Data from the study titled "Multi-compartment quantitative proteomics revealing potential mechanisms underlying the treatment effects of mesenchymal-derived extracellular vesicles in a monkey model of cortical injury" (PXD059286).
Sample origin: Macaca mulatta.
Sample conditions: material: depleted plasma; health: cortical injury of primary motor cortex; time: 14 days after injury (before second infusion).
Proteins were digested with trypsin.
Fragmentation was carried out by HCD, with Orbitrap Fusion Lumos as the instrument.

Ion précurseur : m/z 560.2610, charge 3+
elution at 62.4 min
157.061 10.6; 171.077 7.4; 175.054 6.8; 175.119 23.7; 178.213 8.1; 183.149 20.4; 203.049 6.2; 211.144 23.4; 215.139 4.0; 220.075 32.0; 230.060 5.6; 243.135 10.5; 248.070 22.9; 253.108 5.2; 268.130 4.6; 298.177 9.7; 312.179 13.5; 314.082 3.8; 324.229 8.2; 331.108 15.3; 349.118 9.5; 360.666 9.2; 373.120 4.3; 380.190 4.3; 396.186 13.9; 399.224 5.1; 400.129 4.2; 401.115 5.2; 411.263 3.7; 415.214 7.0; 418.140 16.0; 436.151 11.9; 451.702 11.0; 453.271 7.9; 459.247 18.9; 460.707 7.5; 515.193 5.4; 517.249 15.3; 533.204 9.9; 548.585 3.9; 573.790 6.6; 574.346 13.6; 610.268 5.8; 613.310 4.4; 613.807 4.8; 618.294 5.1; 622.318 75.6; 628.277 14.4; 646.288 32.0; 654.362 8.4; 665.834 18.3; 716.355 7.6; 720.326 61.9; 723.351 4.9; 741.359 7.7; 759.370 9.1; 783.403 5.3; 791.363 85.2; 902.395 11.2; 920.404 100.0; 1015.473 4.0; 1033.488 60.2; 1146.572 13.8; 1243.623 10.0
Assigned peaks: 175.119 = y1, 312.179 = y2, 459.247 = y3, 720.326 = y5, 360.666 = y5++, 791.363 = y6, 396.186 = y6++, 920.404 = y7, 460.707 = y7++, 1033.488 = y8, 517.249 = y8++, 1146.572 = y9, 573.790 = y9++, 1243.623 = y10, 622.318 = y10++, 665.834 = y11++, 716.355 = y12++, 248.070 = b2, 349.118 = b3, 436.151 = b4, 533.204 = b5, 646.288 = b6, 759.370 = b7, 902.395 = y7-H2O, 451.702 = y7-H2O++, 1015.473 = y8-H2O, 613.310 = y10-H2O++, 613.807 = y10-NH3++, 230.060 = b2-H2O, 331.108 = b3-H2O, 418.140 = b4-H2O, 515.193 = b5-H2O, 628.277 = b6-H2O, 741.359 = b7-H2O, 220.075 = a2, 618.294 = a6, 183.149 = int PL-CO, 211.144 = int PL, 215.139 = int LE-CO, 243.135 = int LE, 298.177 = int SPL, 324.229 = int PLL, 399.224 = int TSPL, 411.263 = int SPLL, 453.271 = int PLLE
Peptide: C[Carbamidomethyl]STSPLLEAC[Carbamidomethyl]TFHR (confidence 0.99)
Calculated mass: 1677.7603 Da
Precursor error: +0.5 ppm
Matched intensity: 88%
Backbone bonds with an ion: 11 of 13